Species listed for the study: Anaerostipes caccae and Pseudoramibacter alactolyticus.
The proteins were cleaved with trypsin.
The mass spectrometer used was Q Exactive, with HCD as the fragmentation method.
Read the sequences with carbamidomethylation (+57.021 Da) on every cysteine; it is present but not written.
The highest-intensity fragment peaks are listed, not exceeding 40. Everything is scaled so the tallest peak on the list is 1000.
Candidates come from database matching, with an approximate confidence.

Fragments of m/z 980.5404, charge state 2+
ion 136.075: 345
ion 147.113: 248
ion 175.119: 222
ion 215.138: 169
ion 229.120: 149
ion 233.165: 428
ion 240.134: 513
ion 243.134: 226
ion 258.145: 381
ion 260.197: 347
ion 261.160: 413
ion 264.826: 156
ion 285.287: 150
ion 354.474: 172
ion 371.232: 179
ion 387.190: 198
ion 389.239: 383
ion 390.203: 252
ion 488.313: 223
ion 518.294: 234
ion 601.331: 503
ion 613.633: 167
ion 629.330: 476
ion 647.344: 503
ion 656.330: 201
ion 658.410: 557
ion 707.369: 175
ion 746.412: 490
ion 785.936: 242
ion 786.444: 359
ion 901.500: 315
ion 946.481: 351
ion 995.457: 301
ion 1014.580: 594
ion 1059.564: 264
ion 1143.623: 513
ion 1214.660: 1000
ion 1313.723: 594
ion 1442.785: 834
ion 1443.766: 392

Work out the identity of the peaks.
147.113 y_1
215.138 int. EI-CO
229.120 int. EV
233.165 a_2
240.134 int. EK-H2O
243.134 int. EI
258.145 int. EK
260.197 y_2
261.160 b_2
371.232 y_3-H2O
389.239 y_3
390.203 b_3
488.313 y_4
518.294 b_4
629.330 b_5-H2O
647.344 b_5
658.410 y_6
746.412 b_6
785.936 y_14++
786.444 y_14++ M+1
901.500 y_8
946.481 b_8
1014.580 y_9
1059.564 b_9
1143.623 y_10
1214.660 y_11
1313.723 y_12
1442.785 y_13

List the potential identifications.
LFEKEVAEIQDGIVEIK, 99%

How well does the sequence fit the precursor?
The deviation from the calculated m/z of 980.5355 is +5.0 ppm.

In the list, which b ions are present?
b2, b3, b4, b5, b6, b8 and b9.

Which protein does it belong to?
Transcription termination/antitermination protein NusA (nusA, B0MD27, Anaerostipes caccae), residues 211 to 227.